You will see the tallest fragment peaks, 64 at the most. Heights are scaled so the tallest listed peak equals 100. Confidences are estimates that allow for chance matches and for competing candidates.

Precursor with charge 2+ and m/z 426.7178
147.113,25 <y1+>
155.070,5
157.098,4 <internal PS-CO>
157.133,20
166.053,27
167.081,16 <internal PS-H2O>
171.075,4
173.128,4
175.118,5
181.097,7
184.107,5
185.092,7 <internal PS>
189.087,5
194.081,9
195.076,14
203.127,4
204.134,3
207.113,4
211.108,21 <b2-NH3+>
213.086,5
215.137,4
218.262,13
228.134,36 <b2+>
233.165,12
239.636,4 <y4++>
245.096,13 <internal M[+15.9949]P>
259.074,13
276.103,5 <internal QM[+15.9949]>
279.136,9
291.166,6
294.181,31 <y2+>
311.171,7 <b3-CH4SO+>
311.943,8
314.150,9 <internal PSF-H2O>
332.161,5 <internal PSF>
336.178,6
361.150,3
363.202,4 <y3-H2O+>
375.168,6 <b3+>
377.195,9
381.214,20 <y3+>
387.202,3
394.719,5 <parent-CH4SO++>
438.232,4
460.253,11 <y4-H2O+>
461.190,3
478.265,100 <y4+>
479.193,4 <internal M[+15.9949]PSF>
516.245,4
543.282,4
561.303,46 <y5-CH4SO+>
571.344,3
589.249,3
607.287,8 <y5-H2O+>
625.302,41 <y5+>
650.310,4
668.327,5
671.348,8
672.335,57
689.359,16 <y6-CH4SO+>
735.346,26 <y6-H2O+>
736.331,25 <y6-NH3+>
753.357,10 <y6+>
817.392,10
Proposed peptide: VQM[+15.9949]PSFK 99%
PTMs: oxidation on M3
Molecular formula: C38H61N9O11S
Monoisotopic mass: 851.4211 Da
Mass error: -0.1 ppm
Explained intensity: 62%
Bond coverage: 6 of 6
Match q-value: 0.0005
Organism: Homo sapiens

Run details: Organism(s): Homo sapiens. Sample conditions: material: cells; extract: streptavidin pull-down of biotinylated proteins. The protease used was trypsin. Recorded on Q Exactive HF. Processing: isotope clusters collapsed and converted to charge 1; other peaks left as measured.